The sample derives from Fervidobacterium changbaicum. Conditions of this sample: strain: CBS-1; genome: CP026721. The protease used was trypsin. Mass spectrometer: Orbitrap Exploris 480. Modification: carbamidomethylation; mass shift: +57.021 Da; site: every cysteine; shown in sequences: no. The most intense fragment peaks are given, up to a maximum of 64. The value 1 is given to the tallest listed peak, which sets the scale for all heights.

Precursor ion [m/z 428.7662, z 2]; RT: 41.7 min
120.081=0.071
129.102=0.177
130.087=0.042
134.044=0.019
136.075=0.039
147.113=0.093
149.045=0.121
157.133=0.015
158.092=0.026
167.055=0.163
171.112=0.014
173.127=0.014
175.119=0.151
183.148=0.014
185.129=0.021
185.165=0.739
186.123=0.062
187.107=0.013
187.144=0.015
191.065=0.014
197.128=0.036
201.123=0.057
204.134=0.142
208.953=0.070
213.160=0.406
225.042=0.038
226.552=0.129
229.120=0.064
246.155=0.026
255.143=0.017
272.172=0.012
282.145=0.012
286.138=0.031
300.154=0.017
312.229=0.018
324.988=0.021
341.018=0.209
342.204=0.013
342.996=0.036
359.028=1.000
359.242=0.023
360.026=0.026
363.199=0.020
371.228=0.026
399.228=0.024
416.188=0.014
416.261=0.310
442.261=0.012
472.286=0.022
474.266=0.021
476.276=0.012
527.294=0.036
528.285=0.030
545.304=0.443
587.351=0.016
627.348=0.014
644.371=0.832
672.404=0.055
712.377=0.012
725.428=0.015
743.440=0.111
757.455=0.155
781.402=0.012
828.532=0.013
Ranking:
* VLVEGIAR (99%)
Modified residues: none
Calculated mass: 855.5178 Da
Precursor error: +0.1 ppm
Explained intensity: 53%
Protein: Lon protease (lon, A0ABX5QTJ4)
Residues: 115-122
Protein's organism: Fervidobacterium changbaicum
Order not shown by the fragments: none
Explained peaks: 157.133 IA-CO internal | 158.092 y1-NH3 | 171.112 GI internal | 175.119 y1 | 185.129 IA internal | 185.165 a2 | 201.123 VE-CO internal | 213.160 b2 | 229.120 VE internal | 246.155 y2 | 282.145 EGI-H2O internal | 286.138 VEG internal | 300.154 EGI internal | 312.229 b3 | 342.204 LVE internal | 359.242 y3 | 416.261 y4 | 527.294 y5-H2O | 545.304 y5 | 627.348 y6-NH3 | 644.371 y6 | 757.455 y7